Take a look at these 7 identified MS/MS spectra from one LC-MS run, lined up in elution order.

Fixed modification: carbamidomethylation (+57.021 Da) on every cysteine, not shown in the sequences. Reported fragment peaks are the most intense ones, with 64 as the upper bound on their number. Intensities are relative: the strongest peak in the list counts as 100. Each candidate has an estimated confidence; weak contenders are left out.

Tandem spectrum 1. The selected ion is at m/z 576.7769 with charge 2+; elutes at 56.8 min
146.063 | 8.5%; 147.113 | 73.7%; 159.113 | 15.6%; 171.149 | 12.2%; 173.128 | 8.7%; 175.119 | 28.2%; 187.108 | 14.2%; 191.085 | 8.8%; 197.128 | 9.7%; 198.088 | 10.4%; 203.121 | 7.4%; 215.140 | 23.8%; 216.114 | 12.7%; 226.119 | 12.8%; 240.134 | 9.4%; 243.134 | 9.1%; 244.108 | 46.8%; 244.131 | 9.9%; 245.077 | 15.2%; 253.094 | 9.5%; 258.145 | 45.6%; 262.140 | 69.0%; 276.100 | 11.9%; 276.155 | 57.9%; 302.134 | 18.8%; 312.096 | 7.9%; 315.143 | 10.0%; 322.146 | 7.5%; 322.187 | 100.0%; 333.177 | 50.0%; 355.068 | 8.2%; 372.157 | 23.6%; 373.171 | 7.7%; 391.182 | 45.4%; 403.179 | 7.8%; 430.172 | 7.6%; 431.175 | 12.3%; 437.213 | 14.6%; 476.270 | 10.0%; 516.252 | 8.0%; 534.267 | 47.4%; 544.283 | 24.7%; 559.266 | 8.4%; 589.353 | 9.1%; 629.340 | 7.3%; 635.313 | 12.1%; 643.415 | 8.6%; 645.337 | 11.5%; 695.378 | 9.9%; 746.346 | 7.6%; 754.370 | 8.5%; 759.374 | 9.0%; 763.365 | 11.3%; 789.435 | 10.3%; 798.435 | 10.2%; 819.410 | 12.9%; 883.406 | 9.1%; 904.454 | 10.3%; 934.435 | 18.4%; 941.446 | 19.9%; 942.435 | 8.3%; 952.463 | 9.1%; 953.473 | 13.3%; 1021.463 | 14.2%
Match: M[Oxidation]TDAELSIEK
Probability correct: 0.99
Chemical formula: C47H81N11O20S
Precursor error: +1.1 ppm
Matched intensity: 19%
Species: Rattus norvegicus
Order taken from the database: M1-T2, A4-E5, S7-I8
Matched peaks: y1 at 147.113 | y2 at 276.155 | y2-H2O at 258.145 | y8 at 904.454 | y7 at 789.435 | y4 at 476.270 | y5 at 589.353 | b9-CH4SO at 942.435

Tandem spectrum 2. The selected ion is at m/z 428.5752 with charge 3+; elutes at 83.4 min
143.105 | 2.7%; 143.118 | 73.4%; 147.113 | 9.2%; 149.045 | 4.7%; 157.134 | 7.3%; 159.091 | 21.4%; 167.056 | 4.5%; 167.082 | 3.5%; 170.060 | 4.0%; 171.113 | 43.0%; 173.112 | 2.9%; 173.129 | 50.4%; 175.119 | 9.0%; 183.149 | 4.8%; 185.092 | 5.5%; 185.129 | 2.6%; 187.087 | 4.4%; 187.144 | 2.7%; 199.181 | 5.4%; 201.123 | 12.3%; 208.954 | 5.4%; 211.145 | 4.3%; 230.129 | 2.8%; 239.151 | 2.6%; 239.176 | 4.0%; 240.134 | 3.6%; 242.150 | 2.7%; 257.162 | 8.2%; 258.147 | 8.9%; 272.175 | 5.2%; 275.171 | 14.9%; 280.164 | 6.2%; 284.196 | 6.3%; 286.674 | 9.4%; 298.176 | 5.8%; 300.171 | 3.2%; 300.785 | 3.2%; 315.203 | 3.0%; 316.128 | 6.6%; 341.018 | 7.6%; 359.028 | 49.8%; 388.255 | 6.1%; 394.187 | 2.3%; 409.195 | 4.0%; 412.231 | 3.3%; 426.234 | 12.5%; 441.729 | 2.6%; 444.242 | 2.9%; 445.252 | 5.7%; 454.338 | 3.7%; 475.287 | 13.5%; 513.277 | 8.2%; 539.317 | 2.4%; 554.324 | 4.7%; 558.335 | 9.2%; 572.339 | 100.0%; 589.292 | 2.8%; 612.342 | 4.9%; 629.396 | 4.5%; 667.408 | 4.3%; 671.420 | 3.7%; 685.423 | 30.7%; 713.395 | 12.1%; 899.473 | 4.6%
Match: SILAWTVTHQK
Probability correct: 0.99
Chemical formula: C59H94N16O16
Precursor error: +0.3 ppm
Matched intensity: 23%
Species: Rattus norvegicus
Order taken from the database: S1-I2, L3-A4
Matched peaks: a2 at 173.129 | immonium W at 159.091 | y2 at 275.171 | b2 at 201.123 | y6 at 713.395 | y1 at 147.113 | y2-NH3 at 258.147 | y2-H2O at 257.162 | y4 at 513.277 | y5 at 612.342 | y7 at 899.473 | y3 at 412.231 | y7-NH3^2+ at 441.729

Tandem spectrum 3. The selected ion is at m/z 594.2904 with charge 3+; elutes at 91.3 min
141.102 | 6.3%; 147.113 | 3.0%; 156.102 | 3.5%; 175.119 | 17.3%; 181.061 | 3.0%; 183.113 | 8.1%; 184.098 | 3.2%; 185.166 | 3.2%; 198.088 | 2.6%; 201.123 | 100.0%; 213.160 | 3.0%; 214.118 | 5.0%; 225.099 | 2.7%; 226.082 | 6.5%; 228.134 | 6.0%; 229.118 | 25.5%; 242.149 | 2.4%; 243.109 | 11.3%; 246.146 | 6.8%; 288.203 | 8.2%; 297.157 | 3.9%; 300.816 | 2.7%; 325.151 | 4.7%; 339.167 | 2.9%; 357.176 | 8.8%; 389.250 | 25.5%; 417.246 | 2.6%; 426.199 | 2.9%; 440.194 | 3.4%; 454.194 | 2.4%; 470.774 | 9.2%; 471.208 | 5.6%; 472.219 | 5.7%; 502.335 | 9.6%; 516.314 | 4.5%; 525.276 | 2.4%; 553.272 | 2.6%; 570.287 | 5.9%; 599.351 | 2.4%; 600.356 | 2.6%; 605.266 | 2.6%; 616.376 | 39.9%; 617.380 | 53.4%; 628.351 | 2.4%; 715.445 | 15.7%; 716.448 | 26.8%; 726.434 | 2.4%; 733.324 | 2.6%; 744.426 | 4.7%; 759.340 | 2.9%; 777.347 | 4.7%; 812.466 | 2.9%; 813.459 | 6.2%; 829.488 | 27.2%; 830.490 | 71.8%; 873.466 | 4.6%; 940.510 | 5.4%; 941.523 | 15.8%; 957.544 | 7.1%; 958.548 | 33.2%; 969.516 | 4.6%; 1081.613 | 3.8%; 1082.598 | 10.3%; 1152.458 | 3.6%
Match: FGREDATMEDIVQAAK
Probability correct: 0.99
Chemical formula: C75H121N21O27S
Precursor error: +1.8 ppm
Matched intensity: 20%
Order taken from the database: F1-D5, Q13-A15
Matched peaks: y2-NH3 at 201.123 | b7 at 777.347 | y7 at 744.426 | y8 at 873.466 | y5 at 516.314 | b10 at 1152.458 | y1 at 147.113 | b7-H2O at 759.340 | b5 at 605.266 | y10^2+ at 553.272 | y4 at 417.246
Likely co-fragmented peptide: DLQNVNITLR/2 at m/z 593.33, with y1 at 175.119 | b2 at 229.118 | y2 at 288.203 | b3 at 357.176 | y3 at 389.250 | y4 at 502.335 | b5 at 570.287 | y5 at 616.376 | y6 at 715.445 | y7 at 829.488 | y8 at 957.544

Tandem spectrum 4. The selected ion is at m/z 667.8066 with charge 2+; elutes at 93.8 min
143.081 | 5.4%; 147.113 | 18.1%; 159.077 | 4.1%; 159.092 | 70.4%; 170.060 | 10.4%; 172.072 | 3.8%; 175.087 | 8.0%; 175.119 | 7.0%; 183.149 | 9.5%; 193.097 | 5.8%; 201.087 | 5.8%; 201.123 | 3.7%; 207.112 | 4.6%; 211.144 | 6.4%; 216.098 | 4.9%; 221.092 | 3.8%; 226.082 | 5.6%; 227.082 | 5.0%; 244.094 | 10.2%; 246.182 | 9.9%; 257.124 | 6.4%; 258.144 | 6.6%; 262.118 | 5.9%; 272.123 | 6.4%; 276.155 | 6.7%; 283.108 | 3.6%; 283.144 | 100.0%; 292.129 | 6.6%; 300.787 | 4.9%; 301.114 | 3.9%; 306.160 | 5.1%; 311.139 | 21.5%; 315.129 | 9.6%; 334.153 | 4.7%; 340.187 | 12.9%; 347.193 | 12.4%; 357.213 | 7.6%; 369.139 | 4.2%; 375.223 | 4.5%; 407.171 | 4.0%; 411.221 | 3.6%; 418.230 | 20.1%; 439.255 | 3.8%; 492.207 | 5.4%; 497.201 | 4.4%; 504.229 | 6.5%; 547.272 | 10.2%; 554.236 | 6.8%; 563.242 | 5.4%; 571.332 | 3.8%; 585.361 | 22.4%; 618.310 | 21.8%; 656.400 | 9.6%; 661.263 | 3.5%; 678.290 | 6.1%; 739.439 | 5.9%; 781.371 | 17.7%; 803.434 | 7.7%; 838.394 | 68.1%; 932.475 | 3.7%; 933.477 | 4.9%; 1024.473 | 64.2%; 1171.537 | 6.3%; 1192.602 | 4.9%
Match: YFWGYAEAAEK
Probability correct: 0.99
Chemical formula: C65H83N13O18
Precursor error: +0.6 ppm
Matched intensity: 66%
Order taken from the database: none
Matched peaks: a2 at 283.144 | immonium W at 159.092 | y8 at 838.394 | y9 at 1024.473 | y6 at 618.310 | b2 at 311.139 | y4 at 418.230 | y1 at 147.113 | y7 at 781.371 | y3 at 347.193 | y5 at 547.272 | b4 at 554.236 | y2 at 276.155 | y2-H2O at 258.144 | internal-GYA at 292.129 | y9-NH3^2+ at 504.229 | internal-AEA at 272.123 | y10 at 1171.537 | internal-GY-CO at 193.097 | internal-AE at 201.087 | internal-FW-CO at 306.160 | internal-FW at 334.153 | internal-WGY at 407.171 | internal-GY at 221.092
Likely co-fragmented peptide: AANEAGYFNEEM[Oxidation]APIEVK/3 at m/z 666.98, with b2 at 143.081 | y2 at 246.182 | b3 at 257.124 | y3 at 375.223 | y5 at 585.361 | y6 at 656.400 | y7 at 803.434 | y8 at 932.475

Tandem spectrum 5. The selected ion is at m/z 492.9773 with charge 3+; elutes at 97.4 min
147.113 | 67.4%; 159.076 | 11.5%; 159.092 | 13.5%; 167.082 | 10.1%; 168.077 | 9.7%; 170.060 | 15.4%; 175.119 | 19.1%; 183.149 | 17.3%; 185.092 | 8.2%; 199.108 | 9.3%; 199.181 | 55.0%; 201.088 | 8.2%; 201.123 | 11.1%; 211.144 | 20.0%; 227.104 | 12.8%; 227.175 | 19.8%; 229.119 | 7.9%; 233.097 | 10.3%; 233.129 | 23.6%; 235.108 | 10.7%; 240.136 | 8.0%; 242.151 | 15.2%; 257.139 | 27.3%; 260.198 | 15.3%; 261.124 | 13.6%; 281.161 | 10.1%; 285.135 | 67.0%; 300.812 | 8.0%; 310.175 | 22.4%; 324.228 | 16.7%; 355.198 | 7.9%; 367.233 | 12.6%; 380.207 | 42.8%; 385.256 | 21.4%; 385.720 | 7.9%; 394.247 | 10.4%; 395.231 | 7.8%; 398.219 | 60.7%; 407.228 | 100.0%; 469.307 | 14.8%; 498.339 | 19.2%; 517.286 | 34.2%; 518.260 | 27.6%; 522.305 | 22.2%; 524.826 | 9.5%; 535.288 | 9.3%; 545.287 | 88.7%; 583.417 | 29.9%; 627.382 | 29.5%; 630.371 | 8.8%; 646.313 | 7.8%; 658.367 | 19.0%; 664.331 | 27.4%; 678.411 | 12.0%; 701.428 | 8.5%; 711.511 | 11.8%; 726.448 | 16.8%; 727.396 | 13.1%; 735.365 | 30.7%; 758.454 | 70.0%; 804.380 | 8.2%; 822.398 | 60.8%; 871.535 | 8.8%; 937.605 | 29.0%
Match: QGLLQPEKPLLLK
Probability correct: 0.90
Chemical formula: C69H121N17O18
Precursor error: +1.7 ppm
Matched intensity: 16%
Species: Rattus norvegicus
Order taken from the database: Q1-Q5, P6-E7, P9-L11
Matched peaks: y1 at 147.113 | y5 at 583.417 | y8 at 937.605 | b5-H2O at 522.305 | y2 at 260.198 | y8^2+ at 469.307 | y6 at 711.511 | b4-H2O at 394.247 | b3-H2O at 281.161 | b2-H2O at 168.077 | y9-NH3^2+ at 524.826 | b4-NH3 at 395.231

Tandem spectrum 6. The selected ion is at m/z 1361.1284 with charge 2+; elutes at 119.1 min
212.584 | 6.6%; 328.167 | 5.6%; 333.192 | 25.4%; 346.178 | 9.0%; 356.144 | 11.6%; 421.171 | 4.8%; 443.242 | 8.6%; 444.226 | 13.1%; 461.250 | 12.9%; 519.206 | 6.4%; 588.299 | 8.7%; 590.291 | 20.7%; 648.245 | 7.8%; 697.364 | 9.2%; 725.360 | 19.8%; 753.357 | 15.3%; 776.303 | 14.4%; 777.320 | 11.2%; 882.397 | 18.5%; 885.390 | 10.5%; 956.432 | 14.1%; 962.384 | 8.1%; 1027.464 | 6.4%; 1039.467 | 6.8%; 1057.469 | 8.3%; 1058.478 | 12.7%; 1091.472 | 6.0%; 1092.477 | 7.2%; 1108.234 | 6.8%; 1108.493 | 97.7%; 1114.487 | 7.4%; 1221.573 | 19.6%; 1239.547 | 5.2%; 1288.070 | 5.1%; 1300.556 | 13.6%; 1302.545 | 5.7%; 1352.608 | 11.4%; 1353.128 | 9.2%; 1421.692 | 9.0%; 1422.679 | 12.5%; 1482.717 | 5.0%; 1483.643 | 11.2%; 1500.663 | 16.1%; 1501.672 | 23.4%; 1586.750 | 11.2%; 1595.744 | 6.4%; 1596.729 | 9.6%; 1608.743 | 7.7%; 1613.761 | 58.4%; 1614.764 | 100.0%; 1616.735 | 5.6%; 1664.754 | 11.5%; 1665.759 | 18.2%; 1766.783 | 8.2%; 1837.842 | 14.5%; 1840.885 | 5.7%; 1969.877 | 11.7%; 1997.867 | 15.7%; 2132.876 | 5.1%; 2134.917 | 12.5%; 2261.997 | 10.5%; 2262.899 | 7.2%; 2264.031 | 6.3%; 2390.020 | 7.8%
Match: FPTLEHCATGGESLLPEEYEQWK
Probability correct: 0.99
Chemical formula: C122H177N29O40S
Precursor error: -0.2 ppm
Matched intensity: 75%
Species: Rattus norvegicus
Order taken from the database: F1-T3, L4-E5, G11-E12, S13-L14, P16-E17
Matched peaks: b15 13C at 1614.764 | y8 at 1108.493 | b15 at 1613.761 | y2 at 333.192 | b14 13C at 1501.672 | y4 at 590.291 | b6 at 725.360 | y9 at 1221.573 | y6 at 882.397 | y14 13C at 1665.759 | b14 at 1500.663 | y5 at 753.357 | internal-PEEYEQ at 776.303 | b8 at 956.432 | b12 at 1300.556 | y3-NH3 at 444.226 | y3 at 461.250 | y18-H2O^2+ at 1058.478 | internal-PEE at 356.144 | y14 at 1664.754 | p-NH3^2+ at 1352.608 | b7 at 885.390 | a6 at 697.364 | y11 at 1421.692 | b3 at 346.178 | b5 at 588.299 | y3-H2O at 443.242 | b9 at 1057.469 | internal-PEEYE at 648.245 | b10 at 1114.487 | y8-NH3 13C at 1092.477 | b9-H2O at 1039.467 | b15-H2O at 1595.744 | internal-PEEY at 519.206 | y8-NH3 at 1091.472 | b3-H2O at 328.167 | b22^2+ at 1288.070 | internal-YEQ at 421.171

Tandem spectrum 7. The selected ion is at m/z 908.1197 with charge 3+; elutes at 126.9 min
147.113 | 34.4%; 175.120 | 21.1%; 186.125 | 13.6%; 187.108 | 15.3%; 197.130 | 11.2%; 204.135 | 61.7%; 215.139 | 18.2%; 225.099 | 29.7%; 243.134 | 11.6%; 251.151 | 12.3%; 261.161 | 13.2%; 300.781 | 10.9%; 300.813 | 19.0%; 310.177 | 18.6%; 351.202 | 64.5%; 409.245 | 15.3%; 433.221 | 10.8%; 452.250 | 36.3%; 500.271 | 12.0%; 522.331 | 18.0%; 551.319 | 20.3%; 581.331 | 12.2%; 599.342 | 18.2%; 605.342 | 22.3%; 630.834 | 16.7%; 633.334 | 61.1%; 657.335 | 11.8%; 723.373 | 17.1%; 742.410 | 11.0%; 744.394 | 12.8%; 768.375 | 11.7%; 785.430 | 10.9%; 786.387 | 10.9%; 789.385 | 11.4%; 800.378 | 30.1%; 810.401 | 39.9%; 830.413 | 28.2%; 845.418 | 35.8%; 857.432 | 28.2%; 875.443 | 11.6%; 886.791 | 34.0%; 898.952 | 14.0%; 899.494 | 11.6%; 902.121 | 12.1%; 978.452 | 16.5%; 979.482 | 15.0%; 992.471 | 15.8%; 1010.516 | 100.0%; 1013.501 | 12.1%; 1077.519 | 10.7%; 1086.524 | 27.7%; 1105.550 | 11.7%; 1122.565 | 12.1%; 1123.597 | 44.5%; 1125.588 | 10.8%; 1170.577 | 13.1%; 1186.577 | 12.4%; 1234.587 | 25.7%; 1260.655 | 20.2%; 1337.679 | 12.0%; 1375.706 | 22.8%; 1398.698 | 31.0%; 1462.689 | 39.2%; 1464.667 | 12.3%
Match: RFESIPDM[Oxidation]LELDHLTVSGDVTFGK
Probability correct: 0.99
Chemical formula: C120H188N30O40S
Precursor error: +1.9 ppm
Matched intensity: 66%
Species: Rattus norvegicus
Order taken from the database: R1-E3, S4-I5, P6-D7, M8-E10, L11-D12, T15-V16, G18-D19
Matched peaks: y10 at 1010.516 | y3 at 351.202 | y2 at 204.135 | b5 at 633.334 | y11 at 1123.597 | y8 at 810.401 | b12 at 1462.689 | y4 at 452.250 | b7 at 845.418 | y1 at 147.113 | p-CH4SO^3+ at 886.791 | b12-CH4SO at 1398.698 | b13^2+ at 800.378 | y16-NH3^2+ at 857.432 | b19^2+ at 1086.524 | b10 at 1234.587 | a5 at 605.342 | y5 at 551.319 | y12 at 1260.655 | internal-LT at 215.139 | y7 at 723.373 | y12^2+ at 630.834 | y2-NH3 at 187.108 | y2-H2O at 186.125 | b10-CH4SO at 1170.577 | b21^2+ at 1186.577 | internal-HL at 251.151 | p-H2O^3+ at 902.121 | internal-LE at 243.134 | internal-LT-H2O at 197.130 | b3 at 433.221 | b19-H2O^2+ at 1077.519

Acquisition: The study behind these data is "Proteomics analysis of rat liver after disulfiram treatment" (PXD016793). This sample is of Rattus norvegicus origin. The proteins had been digested by trypsin. The peptide ions were fragmented by HCD; the mass spectrometer was Q Exactive.